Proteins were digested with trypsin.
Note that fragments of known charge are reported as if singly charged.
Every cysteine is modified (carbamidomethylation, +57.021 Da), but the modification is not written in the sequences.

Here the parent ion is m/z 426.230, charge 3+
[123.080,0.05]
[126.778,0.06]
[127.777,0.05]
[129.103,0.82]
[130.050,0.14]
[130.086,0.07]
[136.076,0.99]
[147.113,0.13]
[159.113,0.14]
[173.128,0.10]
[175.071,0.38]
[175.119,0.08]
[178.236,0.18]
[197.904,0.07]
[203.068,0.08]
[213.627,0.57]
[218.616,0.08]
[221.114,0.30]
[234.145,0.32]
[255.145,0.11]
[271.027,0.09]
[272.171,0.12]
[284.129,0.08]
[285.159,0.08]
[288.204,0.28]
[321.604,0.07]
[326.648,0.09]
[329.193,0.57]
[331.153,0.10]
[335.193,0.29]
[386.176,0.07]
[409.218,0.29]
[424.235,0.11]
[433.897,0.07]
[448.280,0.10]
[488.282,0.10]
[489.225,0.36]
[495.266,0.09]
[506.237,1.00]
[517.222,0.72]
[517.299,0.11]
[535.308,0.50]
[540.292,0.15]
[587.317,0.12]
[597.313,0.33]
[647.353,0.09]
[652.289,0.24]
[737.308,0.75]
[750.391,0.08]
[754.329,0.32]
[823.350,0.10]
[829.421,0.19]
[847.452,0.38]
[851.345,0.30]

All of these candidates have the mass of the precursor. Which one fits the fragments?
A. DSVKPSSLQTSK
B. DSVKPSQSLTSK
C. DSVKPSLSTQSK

Best fit: B
Matches (b and y ions) = 8 for A, 11 for B and 7 for C.

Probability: 0.99
Explained peaks: y1 = 147.113, y2 = 234.145, y3 = 335.193, y4 = 448.280, y5 = 535.308, y7 = 750.391, y8 = 847.452, y8(2+) = 424.235, y9(2+) = 488.282, b2 = 203.068, b8 = 829.421, y1-H2O = 129.103, y1-NH3 = 130.086, y5-H2O = 517.299, b3-H2O = 284.129, a2 = 175.071